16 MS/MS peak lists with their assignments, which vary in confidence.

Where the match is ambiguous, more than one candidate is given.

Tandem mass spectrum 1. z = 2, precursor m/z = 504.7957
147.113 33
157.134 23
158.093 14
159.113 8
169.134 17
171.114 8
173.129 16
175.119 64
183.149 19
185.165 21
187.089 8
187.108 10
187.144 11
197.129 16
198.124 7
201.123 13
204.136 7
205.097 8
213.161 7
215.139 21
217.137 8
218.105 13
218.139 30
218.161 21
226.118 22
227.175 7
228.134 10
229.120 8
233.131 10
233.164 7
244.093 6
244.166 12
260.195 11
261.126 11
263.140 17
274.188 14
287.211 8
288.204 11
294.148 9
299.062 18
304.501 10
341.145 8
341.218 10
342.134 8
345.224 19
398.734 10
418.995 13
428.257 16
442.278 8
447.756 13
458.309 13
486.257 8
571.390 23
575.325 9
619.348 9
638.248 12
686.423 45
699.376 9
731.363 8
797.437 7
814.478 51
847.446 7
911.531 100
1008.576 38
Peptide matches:
  PPQDLIGLR [high, 99%]
Assigned peaks:
147.113 33 unknown
157.134 23 unknown
158.093 14 y1-NH3
159.113 8 unknown
169.134 17 unknown
171.114 8 unknown
173.129 16 unknown
175.119 64 y1
183.149 19 unknown
185.165 21 unknown
187.089 8 unknown
187.108 10 unknown
187.144 11 unknown
197.129 16 unknown
198.124 7 unknown
201.123 13 unknown
204.136 7 unknown
205.097 8 unknown
213.161 7 unknown
215.139 21 unknown
217.137 8 unknown
218.105 13 unknown
218.139 30 unknown
218.161 21 unknown
226.118 22 unknown
227.175 7 unknown
228.134 10 unknown
229.120 8 unknown
233.131 10 unknown
233.164 7 unknown
244.093 6 unknown
244.166 12 unknown
260.195 11 unknown
261.126 11 unknown
263.140 17 unknown
274.188 14 unknown
287.211 8 unknown
288.204 11 y2
294.148 9 unknown
299.062 18 unknown
304.501 10 unknown
341.145 8 PQD internal
341.218 10 unknown
342.134 8 unknown
345.224 19 y3
398.734 10 y7-H2O++
418.995 13 unknown
428.257 16 unknown
442.278 8 unknown
447.756 13 y8-NH3++
458.309 13 y4
486.257 8 unknown
571.390 23 y5
575.325 9 unknown
619.348 9 unknown
638.248 12 unknown
686.423 45 y6
699.376 9 unknown
731.363 8 unknown
797.437 7 unknown
814.478 51 y7
847.446 7 unknown
911.531 100 y8
1008.576 38 unknown

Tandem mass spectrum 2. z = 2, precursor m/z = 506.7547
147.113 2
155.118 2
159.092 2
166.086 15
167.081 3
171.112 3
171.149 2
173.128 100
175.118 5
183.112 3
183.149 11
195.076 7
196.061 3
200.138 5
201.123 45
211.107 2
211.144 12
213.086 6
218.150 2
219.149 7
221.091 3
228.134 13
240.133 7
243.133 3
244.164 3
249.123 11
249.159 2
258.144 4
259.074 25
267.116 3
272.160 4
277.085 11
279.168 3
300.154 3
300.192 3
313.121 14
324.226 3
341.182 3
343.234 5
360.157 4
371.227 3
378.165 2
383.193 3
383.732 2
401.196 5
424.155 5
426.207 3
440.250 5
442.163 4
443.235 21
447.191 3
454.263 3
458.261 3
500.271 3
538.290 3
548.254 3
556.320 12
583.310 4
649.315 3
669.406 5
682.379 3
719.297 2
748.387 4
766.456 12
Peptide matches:
  TVVTGIEM[Oxidation]F [high, 99%]
Assigned peaks:
147.113 2 unknown
155.118 2 unknown
159.092 2 unknown
166.086 15 y1
167.081 3 unknown
171.112 3 GI internal
171.149 2 unknown
173.128 100 a2
175.118 5 unknown
183.112 3 b2-H2O
183.149 11 unknown
195.076 7 unknown
196.061 3 unknown
200.138 5 unknown
201.123 45 b2
211.107 2 unknown
211.144 12 unknown
213.086 6 unknown
218.150 2 unknown
219.149 7 unknown
221.091 3 unknown
228.134 13 unknown
240.133 7 VTG-H2O internal
243.133 3 IE internal
244.164 3 unknown
249.123 11 y2-CH4SO
249.159 2 unknown
258.144 4 VTG internal
259.074 25 EM[Oxidation]-H2O internal
267.116 3 unknown
272.160 4 TGI internal
277.085 11 EM[Oxidation] internal
279.168 3 unknown
300.154 3 GIE internal
300.192 3 b3
313.121 14 y2
324.226 3 unknown
341.182 3 unknown
343.234 5 unknown
360.157 4 unknown
371.227 3 VTGI internal
378.165 2 y3-CH4SO
383.193 3 unknown
383.732 2 unknown
401.196 5 unknown
424.155 5 y3-H2O
426.207 3 unknown
440.250 5 b5-H2O
442.163 4 y3
443.235 21 unknown
447.191 3 GIEM[Oxidation] internal
454.263 3 unknown
458.261 3 b5
500.271 3 unknown
538.290 3 unknown
548.254 3 unknown
556.320 12 unknown
583.310 4 unknown
649.315 3 y6-CH4SO
669.406 5 unknown
682.379 3 b7-H2O
719.297 2 unknown
748.387 4 y7-CH4SO
766.456 12 unknown

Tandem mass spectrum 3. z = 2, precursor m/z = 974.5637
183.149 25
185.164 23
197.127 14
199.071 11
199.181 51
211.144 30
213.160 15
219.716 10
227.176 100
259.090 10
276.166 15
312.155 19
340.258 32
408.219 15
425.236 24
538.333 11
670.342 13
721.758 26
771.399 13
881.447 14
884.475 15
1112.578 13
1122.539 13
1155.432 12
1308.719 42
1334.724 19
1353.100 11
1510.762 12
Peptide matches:
  LIIVSNPVDILTYVAW[Trp->Kynurenin]K [very low, 20%]
  LLIVSNPVDILTYVAW[Trp->Kynurenin]K [very low, 20%]
  anything else [low, 60%]
The sequence fits with Ile and with Leu.
Assigned peaks (first sequence):
183.149 25 unknown
185.164 23 IV-CO internal
197.127 14 PV internal
199.071 11 unknown
199.181 51 a2
211.144 30 unknown
213.160 15 IV internal
219.716 10 unknown
227.176 100 b2
259.090 10 unknown
276.166 15 unknown
312.155 19 PVD internal
340.258 32 b3
408.219 15 y3
425.236 24 PVDI internal
538.333 11 unknown
670.342 13 y5
721.758 26 unknown
771.399 13 y6
881.447 14 unknown
884.475 15 y7
1112.578 13 y9
1122.539 13 unknown
1155.432 12 unknown
1308.719 42 y11
1334.724 19 unknown
1353.100 11 unknown
1510.762 12 unknown

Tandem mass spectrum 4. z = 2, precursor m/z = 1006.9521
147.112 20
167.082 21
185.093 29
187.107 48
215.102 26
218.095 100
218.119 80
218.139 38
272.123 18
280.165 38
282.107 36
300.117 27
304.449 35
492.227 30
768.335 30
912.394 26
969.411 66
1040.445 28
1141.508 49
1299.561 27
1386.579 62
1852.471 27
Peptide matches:
  DVDPSLSSATAGGSFQ[Deamidated]DTEK [high, 98%]
Assigned peaks:
147.112 20 y1
167.082 21 PS-H2O internal
185.093 29 PS internal
187.107 48 a2
215.102 26 b2
218.095 100 unknown
218.119 80 unknown
218.139 38 unknown
272.123 18 unknown
280.165 38 unknown
282.107 36 DPS-H2O internal
300.117 27 DPS internal
304.449 35 unknown
492.227 30 y4
768.335 30 y6
912.394 26 y8
969.411 66 y9
1040.445 28 y10
1141.508 49 y11
1299.561 27 y13
1386.579 62 y14
1852.471 27 unknown

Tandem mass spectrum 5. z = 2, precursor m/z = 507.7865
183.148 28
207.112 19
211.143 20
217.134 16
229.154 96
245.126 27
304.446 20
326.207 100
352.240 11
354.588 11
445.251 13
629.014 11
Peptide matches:
  FSPIPFPPL [medium, 75%]
  anything else [very low, 25%]
Assigned peaks:
183.148 28 unknown
207.112 19 a2
211.143 20 y2-H2O
217.134 16 unknown
229.154 96 y2
245.126 27 unknown
304.446 20 unknown
326.207 100 y3
352.240 11 unknown
354.588 11 unknown
445.251 13 b4
629.014 11 unknown

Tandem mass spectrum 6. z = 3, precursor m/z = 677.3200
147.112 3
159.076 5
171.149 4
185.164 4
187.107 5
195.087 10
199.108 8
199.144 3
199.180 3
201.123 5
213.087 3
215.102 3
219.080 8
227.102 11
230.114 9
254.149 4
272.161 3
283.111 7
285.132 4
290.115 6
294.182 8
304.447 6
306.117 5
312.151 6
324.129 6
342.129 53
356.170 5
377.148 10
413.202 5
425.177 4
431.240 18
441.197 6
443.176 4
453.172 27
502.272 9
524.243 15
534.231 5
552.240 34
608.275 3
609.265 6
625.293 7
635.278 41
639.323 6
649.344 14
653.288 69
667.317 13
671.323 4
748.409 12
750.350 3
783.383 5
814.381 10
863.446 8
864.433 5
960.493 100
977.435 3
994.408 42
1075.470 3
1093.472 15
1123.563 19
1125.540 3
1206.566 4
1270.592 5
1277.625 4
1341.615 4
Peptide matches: no peptide assigned

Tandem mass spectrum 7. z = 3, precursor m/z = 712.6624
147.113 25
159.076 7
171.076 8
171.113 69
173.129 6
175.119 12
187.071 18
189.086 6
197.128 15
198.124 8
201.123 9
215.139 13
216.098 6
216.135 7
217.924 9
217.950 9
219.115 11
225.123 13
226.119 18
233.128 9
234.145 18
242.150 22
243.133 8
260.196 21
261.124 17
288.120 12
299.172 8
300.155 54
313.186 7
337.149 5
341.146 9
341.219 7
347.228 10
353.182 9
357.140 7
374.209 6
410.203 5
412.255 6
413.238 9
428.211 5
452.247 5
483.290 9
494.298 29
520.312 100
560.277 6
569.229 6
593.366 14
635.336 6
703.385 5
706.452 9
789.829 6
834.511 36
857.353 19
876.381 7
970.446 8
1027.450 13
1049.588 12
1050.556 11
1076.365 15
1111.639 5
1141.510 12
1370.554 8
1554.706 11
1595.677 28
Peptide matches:
  GLELQPQDNNGLC[+119.0041]DPYIK [low, 40%]
  anything else [low, 60%]
Assigned peaks:
147.113 25 y1
159.076 7 unknown
171.076 8 unknown
171.113 69 b2
173.129 6 unknown
175.119 12 unknown
187.071 18 unknown
189.086 6 unknown
197.128 15 unknown
198.124 8 QP-CO internal
201.123 9 unknown
215.139 13 LE-CO internal
216.098 6 unknown
216.135 7 unknown
217.924 9 unknown
217.950 9 unknown
219.115 11 unknown
225.123 13 LE-H2O internal
226.119 18 QP internal
233.128 9 PY-CO internal
234.145 18 unknown
242.150 22 LQ internal
243.133 8 LE internal
260.196 21 y2
261.124 17 PY internal
288.120 12 unknown
299.172 8 unknown
300.155 54 b3
313.186 7 unknown
337.149 5 unknown
341.146 9 PQD internal
341.219 7 unknown
347.228 10 unknown
353.182 9 unknown
357.140 7 unknown
374.209 6 PYI internal
410.203 5 unknown
412.255 6 unknown
413.238 9 b4
428.211 5 unknown
452.247 5 unknown
483.290 9 unknown
494.298 29 unknown
520.312 100 y4
560.277 6 unknown
569.229 6 PQDNN internal
593.366 14 unknown
635.336 6 y5
703.385 5 unknown
706.452 9 unknown
789.829 6 y13-NH3++
834.511 36 unknown
857.353 19 y6
876.381 7 unknown
970.446 8 y7
1027.450 13 y8
1049.588 12 unknown
1050.556 11 unknown
1076.365 15 unknown
1111.639 5 unknown
1141.510 12 y9
1370.554 8 y11
1554.706 11 unknown
1595.677 28 y13

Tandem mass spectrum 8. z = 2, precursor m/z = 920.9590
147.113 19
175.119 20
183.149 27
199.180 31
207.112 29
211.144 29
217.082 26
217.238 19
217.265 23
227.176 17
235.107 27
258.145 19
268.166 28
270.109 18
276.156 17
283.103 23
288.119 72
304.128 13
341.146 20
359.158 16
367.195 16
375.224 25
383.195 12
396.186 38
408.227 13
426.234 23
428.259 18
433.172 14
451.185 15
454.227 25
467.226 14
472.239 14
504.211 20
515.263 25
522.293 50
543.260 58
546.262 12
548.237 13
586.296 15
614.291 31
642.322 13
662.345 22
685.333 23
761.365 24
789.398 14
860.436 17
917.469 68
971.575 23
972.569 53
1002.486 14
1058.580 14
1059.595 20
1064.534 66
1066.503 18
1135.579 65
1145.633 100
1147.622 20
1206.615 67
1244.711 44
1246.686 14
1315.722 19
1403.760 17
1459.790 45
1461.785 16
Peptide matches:
  AYSEALAAFGN[Ammonia-loss]GALFVEK [medium, 70%]
  anything else [very low, 30%]
Assigned peaks:
147.113 19 y1
175.119 20 unknown
183.149 27 unknown
199.180 31 unknown
207.112 29 a2
211.144 29 unknown
217.082 26 unknown
217.238 19 unknown
217.265 23 unknown
227.176 17 unknown
235.107 27 b2
258.145 19 y2-H2O
268.166 28 unknown
270.109 18 SEA-H2O internal
276.156 17 y2
283.103 23 GN[Ammonia-loss]GA internal
288.119 72 SEA internal
304.128 13 b3-H2O
341.146 20 unknown
359.158 16 unknown
367.195 16 unknown
375.224 25 y3
383.195 12 unknown
396.186 38 unknown
408.227 13 unknown
426.234 23 unknown
428.259 18 unknown
433.172 14 b4-H2O
451.185 15 b4
454.227 25 unknown
467.226 14 unknown
472.239 14 unknown
504.211 20 b5-H2O
515.263 25 unknown
522.293 50 y4
543.260 58 unknown
546.262 12 unknown
548.237 13 unknown
586.296 15 unknown
614.291 31 unknown
642.322 13 unknown
662.345 22 unknown
685.333 23 unknown
761.365 24 unknown
789.398 14 unknown
860.436 17 unknown
917.469 68 y9
971.575 23 unknown
972.569 53 unknown
1002.486 14 unknown
1058.580 14 unknown
1059.595 20 unknown
1064.534 66 y10
1066.503 18 unknown
1135.579 65 y11
1145.633 100 unknown
1147.622 20 unknown
1206.615 67 y12
1244.711 44 unknown
1246.686 14 unknown
1315.722 19 unknown
1403.760 17 unknown
1459.790 45 unknown
1461.785 16 unknown

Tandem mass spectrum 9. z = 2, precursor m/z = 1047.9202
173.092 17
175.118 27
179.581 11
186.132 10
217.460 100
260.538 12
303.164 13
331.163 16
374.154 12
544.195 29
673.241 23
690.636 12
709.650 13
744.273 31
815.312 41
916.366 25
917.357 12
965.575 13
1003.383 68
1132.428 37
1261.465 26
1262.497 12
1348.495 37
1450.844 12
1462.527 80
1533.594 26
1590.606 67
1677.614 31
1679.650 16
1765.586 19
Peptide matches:
  ATGTSSGANSEESTAAEFC[+119.0041]R [low, 40%]
  anything else [low, 60%]
Assigned peaks:
173.092 17 b2
175.118 27 y1
179.581 11 unknown
186.132 10 unknown
217.460 100 unknown
260.538 12 unknown
303.164 13 a4
331.163 16 b4
374.154 12 unknown
544.195 29 y3
673.241 23 y4
690.636 12 unknown
709.650 13 unknown
744.273 31 y5
815.312 41 y6
916.366 25 y7
917.357 12 unknown
965.575 13 unknown
1003.383 68 y8
1132.428 37 y9
1261.465 26 y10
1262.497 12 b14-H2O
1348.495 37 y11
1450.844 12 unknown
1462.527 80 y12
1533.594 26 y13
1590.606 67 y14
1677.614 31 y15
1679.650 16 unknown
1765.586 19 unknown

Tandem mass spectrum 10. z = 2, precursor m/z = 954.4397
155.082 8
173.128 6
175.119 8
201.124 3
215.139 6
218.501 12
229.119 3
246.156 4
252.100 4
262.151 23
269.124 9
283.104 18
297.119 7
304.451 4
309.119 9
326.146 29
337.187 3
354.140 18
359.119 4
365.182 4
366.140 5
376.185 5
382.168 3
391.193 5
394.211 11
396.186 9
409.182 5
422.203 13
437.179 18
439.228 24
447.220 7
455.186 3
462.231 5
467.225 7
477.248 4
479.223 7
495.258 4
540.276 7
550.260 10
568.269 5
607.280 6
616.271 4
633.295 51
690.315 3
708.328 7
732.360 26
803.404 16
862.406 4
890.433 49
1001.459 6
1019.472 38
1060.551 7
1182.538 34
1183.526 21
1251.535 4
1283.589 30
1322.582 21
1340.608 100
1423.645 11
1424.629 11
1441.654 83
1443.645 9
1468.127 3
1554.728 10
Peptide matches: no reliable match

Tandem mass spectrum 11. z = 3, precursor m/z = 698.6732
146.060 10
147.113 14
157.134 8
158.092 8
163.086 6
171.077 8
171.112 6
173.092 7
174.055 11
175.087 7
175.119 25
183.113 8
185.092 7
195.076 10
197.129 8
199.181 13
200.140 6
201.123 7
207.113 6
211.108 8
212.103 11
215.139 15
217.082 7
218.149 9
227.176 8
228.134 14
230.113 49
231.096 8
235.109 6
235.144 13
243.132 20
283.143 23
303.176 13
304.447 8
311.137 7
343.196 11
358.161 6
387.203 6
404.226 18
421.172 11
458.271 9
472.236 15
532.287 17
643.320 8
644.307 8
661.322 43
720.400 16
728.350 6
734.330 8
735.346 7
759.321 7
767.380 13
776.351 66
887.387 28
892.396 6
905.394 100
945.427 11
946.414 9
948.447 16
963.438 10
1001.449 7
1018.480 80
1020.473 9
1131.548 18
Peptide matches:
  TQLEW[Trp->Kynurenin]TEAILEDEQTQR [fairly high, 85%]
  anything else [very low, 15%]
Assigned peaks:
146.060 10 unknown
147.113 14 unknown
157.134 8 unknown
158.092 8 y1-NH3
163.086 6 unknown
171.077 8 unknown
171.112 6 unknown
173.092 7 unknown
174.055 11 unknown
175.087 7 unknown
175.119 25 y1
183.113 8 unknown
185.092 7 unknown
195.076 10 unknown
197.129 8 unknown
199.181 13 IL-CO internal
200.140 6 unknown
201.123 7 unknown
207.113 6 unknown
211.108 8 unknown
212.103 11 b2-H2O
215.139 15 LE-CO internal
217.082 7 unknown
218.149 9 unknown
227.176 8 IL internal
228.134 14 unknown
230.113 49 b2
231.096 8 TE internal
235.109 6 unknown
235.144 13 unknown
243.132 20 LE internal
283.143 23 unknown
303.176 13 y2
304.447 8 unknown
311.137 7 unknown
343.196 11 b3
358.161 6 LED internal
387.203 6 y3-NH3
404.226 18 y3
421.172 11 EW[Trp->Kynurenin]T internal
458.271 9 unknown
472.236 15 b4
532.287 17 y4
643.320 8 y5-H2O
644.307 8 b5-H2O
661.322 43 y5
720.400 16 unknown
728.350 6 unknown
734.330 8 unknown
735.346 7 unknown
759.321 7 y6-NH3
767.380 13 unknown
776.351 66 y6
887.387 28 y7-H2O
892.396 6 b7
905.394 100 y7
945.427 11 b8-H2O
946.414 9 b8-NH3
948.447 16 unknown
963.438 10 b8
1001.449 7 y8-NH3
1018.480 80 y8
1020.473 9 unknown
1131.548 18 y9

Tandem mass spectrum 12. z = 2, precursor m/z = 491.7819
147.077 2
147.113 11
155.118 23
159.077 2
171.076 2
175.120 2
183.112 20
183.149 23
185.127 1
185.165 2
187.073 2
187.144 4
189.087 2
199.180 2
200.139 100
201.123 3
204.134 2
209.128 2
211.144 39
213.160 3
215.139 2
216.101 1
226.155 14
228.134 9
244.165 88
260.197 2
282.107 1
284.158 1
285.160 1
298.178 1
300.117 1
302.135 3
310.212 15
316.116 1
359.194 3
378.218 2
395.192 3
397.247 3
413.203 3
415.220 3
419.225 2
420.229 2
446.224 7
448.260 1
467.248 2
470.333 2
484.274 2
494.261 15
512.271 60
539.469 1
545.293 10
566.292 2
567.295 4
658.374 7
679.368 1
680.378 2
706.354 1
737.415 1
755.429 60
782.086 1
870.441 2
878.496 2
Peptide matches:
  NIPLVSDPK [high, 99%]
Assigned peaks:
147.077 2 unknown
147.113 11 y1
155.118 23 unknown
159.077 2 unknown
171.076 2 unknown
175.120 2 unknown
183.112 20 unknown
183.149 23 IP-CO internal
185.127 1 unknown
185.165 2 LV-CO internal
187.073 2 unknown
187.144 4 unknown
189.087 2 unknown
199.180 2 unknown
200.139 100 a2
201.123 3 unknown
204.134 2 unknown
209.128 2 unknown
211.144 39 IP internal
213.160 3 LV internal
215.139 2 unknown
216.101 1 unknown
226.155 14 y2-H2O
228.134 9 b2
244.165 88 y2
260.197 2 unknown
282.107 1 SDP-H2O internal
284.158 1 unknown
285.160 1 unknown
298.178 1 unknown
300.117 1 SDP internal
302.135 3 VSD internal
310.212 15 PLV internal
316.116 1 unknown
359.194 3 y3
378.218 2 y7++
395.192 3 unknown
397.247 3 PLVS internal
413.203 3 unknown
415.220 3 LVSD internal
419.225 2 unknown
420.229 2 unknown
446.224 7 y4
448.260 1 unknown
467.248 2 unknown
470.333 2 unknown
484.274 2 unknown
494.261 15 unknown
512.271 60 PLVSD internal
539.469 1 unknown
545.293 10 y5
566.292 2 unknown
567.295 4 unknown
658.374 7 y6
679.368 1 unknown
680.378 2 unknown
706.354 1 unknown
737.415 1 y7-H2O
755.429 60 y7
782.086 1 unknown
870.441 2 unknown
878.496 2 unknown

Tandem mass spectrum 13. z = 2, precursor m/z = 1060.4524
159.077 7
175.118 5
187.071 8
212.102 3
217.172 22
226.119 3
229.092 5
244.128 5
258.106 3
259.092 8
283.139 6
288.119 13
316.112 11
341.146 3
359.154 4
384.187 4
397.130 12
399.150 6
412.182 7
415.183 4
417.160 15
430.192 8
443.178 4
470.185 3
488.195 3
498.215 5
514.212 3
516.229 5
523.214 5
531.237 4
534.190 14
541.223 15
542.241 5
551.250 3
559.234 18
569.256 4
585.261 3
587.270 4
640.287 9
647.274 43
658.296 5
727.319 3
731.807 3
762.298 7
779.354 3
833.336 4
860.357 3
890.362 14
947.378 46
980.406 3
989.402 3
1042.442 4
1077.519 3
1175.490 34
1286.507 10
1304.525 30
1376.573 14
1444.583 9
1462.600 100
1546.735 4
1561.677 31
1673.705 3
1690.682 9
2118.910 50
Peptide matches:
  AATGEEVSAEDLGGADLHC[+119.0041]R [low, 40%]
  anything else [low, 60%]
Assigned peaks:
159.077 7 TG internal
175.118 5 y1
187.071 8 GE internal
212.102 3 unknown
217.172 22 unknown
226.119 3 b3-H2O
229.092 5 unknown
244.128 5 b3
258.106 3 unknown
259.092 8 EE internal
283.139 6 b4-H2O
288.119 13 TGE internal
316.112 11 GEE internal
341.146 3 unknown
359.154 4 ATGE internal
384.187 4 unknown
397.130 12 y2
399.150 6 unknown
412.182 7 b5-H2O
415.183 4 GEEV internal
417.160 15 TGEE internal
430.192 8 b5
443.178 4 unknown
470.185 3 unknown
488.195 3 unknown
498.215 5 unknown
514.212 3 unknown
516.229 5 unknown
523.214 5 unknown
531.237 4 a6
534.190 14 y3
541.223 15 b6-H2O
542.241 5 unknown
551.250 3 unknown
559.234 18 b6
569.256 4 unknown
585.261 3 unknown
587.270 4 unknown
640.287 9 b7-H2O
647.274 43 y4
658.296 5 b7
727.319 3 b8-H2O
731.807 3 y13++
762.298 7 y5
779.354 3 unknown
833.336 4 y6
860.357 3 unknown
890.362 14 y7
947.378 46 y8
980.406 3 y18-H2O++
989.402 3 y18++
1042.442 4 unknown
1077.519 3 unknown
1175.490 34 y10
1286.507 10 y11-H2O
1304.525 30 y11
1376.573 14 unknown
1444.583 9 y13-H2O
1462.600 100 y13
1546.735 4 unknown
1561.677 31 y14
1673.705 3 unknown
1690.682 9 unknown
2118.910 50 unknown

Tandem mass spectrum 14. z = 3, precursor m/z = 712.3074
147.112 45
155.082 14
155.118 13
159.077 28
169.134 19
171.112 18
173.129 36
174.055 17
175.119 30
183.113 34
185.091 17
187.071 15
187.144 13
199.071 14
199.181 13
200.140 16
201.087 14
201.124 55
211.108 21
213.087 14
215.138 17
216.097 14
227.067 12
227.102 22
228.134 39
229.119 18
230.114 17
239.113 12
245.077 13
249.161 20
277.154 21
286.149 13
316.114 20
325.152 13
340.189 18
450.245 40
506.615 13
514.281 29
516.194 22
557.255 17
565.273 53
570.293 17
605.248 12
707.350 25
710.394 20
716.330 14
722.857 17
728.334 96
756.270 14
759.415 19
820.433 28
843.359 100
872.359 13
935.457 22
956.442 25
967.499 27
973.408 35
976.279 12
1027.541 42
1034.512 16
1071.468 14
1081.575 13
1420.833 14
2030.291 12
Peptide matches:
  QVDPEFADM[+15.9949]ITVQEFC[+119.0041]K [low, 40%]
  anything else [low, 60%]
Assigned peaks:
147.112 45 y1
155.082 14 unknown
155.118 13 unknown
159.077 28 unknown
169.134 19 unknown
171.112 18 unknown
173.129 36 unknown
174.055 17 unknown
175.119 30 unknown
183.113 34 unknown
185.091 17 unknown
187.071 15 unknown
187.144 13 unknown
199.071 14 unknown
199.181 13 unknown
200.140 16 a2
201.087 14 unknown
201.124 55 unknown
211.108 21 b2-NH3
213.087 14 unknown
215.138 17 unknown
216.097 14 unknown
227.067 12 unknown
227.102 22 unknown
228.134 39 b2
229.119 18 unknown
230.114 17 unknown
239.113 12 unknown
245.077 13 unknown
249.161 20 unknown
277.154 21 unknown
286.149 13 unknown
316.114 20 unknown
325.152 13 b3-H2O
340.189 18 unknown
450.245 40 unknown
506.615 13 unknown
514.281 29 unknown
516.194 22 y3
557.255 17 unknown
565.273 53 unknown
570.293 17 unknown
605.248 12 unknown
707.350 25 unknown
710.394 20 unknown
716.330 14 b6
722.857 17 unknown
728.334 96 unknown
756.270 14 y5-NH3
759.415 19 unknown
820.433 28 unknown
843.359 100 unknown
872.359 13 y6
935.457 22 unknown
956.442 25 unknown
967.499 27 unknown
973.408 35 y7
976.279 12 unknown
1027.541 42 unknown
1034.512 16 unknown
1071.468 14 unknown
1081.575 13 unknown
1420.833 14 unknown
2030.291 12 unknown

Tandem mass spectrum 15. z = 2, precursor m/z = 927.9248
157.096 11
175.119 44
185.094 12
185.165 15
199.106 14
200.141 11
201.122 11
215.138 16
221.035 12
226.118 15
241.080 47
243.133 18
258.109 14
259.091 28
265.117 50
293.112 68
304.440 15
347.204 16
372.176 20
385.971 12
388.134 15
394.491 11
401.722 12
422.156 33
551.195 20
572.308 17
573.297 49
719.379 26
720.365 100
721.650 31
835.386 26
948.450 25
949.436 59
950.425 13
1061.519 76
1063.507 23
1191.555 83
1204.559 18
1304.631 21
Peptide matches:
  YEEELEINDFPQ[Deamidated]TAR [fairly high, 95%]
Assigned peaks:
157.096 11 unknown
175.119 44 y1
185.094 12 unknown
185.165 15 unknown
199.106 14 unknown
200.141 11 unknown
201.122 11 unknown
215.138 16 EL-CO internal
221.035 12 unknown
226.118 15 unknown
241.080 47 EE-H2O internal
243.133 18 EL internal
258.109 14 unknown
259.091 28 EE internal
265.117 50 a2
293.112 68 b2
304.440 15 unknown
347.204 16 y3
372.176 20 EEL internal
385.971 12 unknown
388.134 15 EEE internal
394.491 11 unknown
401.722 12 unknown
422.156 33 b3
551.195 20 b4
572.308 17 unknown
573.297 49 y5
719.379 26 unknown
720.365 100 y6
721.650 31 unknown
835.386 26 y7
948.450 25 unknown
949.436 59 y8
950.425 13 unknown
1061.519 76 unknown
1063.507 23 unknown
1191.555 83 y10
1204.559 18 unknown
1304.631 21 y11

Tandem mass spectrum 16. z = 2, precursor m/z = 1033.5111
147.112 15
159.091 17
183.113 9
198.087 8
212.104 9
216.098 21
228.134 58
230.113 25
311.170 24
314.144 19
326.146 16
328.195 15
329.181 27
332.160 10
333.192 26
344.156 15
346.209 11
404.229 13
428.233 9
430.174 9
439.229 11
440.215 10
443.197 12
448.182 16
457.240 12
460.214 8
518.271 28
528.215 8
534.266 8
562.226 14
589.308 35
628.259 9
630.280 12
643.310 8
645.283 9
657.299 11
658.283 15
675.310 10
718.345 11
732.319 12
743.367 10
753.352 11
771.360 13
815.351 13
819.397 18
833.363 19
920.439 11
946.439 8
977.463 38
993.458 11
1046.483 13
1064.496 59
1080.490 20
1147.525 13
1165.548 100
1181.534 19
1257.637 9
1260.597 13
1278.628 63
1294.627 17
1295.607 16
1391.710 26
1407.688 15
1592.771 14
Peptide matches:
  ISQMTNLQELHLCHCPAK [medium, 70%]
  anything else [very low, 30%]
Assigned peaks:
147.112 15 y1
159.091 17 unknown
183.113 9 b2-H2O
198.087 8 unknown
212.104 9 unknown
216.098 21 unknown
228.134 58 unknown
230.113 25 unknown
311.170 24 b3-H2O
314.144 19 unknown
326.146 16 unknown
328.195 15 unknown
329.181 27 b3
332.160 10 unknown
333.192 26 unknown
344.156 15 unknown
346.209 11 unknown
404.229 13 unknown
428.233 9 unknown
430.174 9 unknown
439.229 11 unknown
440.215 10 unknown
443.197 12 b4-NH3
448.182 16 SQMT internal
457.240 12 TNLQ internal
460.214 8 b4
518.271 28 unknown
528.215 8 unknown
534.266 8 unknown
562.226 14 unknown
589.308 35 unknown
628.259 9 unknown
630.280 12 unknown
643.310 8 unknown
645.283 9 unknown
657.299 11 b6-H2O
658.283 15 y6
675.310 10 b6
718.345 11 unknown
732.319 12 unknown
743.367 10 unknown
753.352 11 unknown
771.360 13 y7
815.351 13 unknown
819.397 18 unknown
833.363 19 unknown
920.439 11 unknown
946.439 8 unknown
977.463 38 unknown
993.458 11 unknown
1046.483 13 unknown
1064.496 59 unknown
1080.490 20 unknown
1147.525 13 unknown
1165.548 100 unknown
1181.534 19 unknown
1257.637 9 unknown
1260.597 13 y11-H2O
1278.628 63 y11
1294.627 17 unknown
1295.607 16 unknown
1391.710 26 y12
1407.688 15 unknown
1592.771 14 unknown

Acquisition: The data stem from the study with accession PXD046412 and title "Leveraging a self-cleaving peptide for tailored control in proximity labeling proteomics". Source organism: Homo sapiens. The peptides come from proteins digested with trypsin. MS instrument: Q Exactive HF. Fragments with a clear isotope pattern were recalculated as singly charged ions.